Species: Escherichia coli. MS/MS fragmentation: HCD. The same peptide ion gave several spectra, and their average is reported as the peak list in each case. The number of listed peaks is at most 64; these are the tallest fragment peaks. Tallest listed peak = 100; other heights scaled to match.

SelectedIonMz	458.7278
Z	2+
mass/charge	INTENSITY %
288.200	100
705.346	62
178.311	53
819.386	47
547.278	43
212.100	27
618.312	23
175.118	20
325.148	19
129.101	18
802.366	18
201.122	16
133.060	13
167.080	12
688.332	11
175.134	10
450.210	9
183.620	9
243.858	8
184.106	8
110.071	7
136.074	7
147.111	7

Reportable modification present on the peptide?
No, none.

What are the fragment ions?
175.118: y1; 288.200: y2; 547.278: y5; 618.312: y6; 705.346: y7; 819.386: y8; 212.100: b2; 802.366: y8-NH3; 184.106: a2; 450.210: prec-NH3 2+

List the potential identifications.
  PNSAGSDIR: 99%

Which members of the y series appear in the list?
y1, y2, y5, y6, y7 and y8.

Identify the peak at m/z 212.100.
m/z 212.100 corresponds to b2, i.e. the first 2 residues (PN), charge 1+.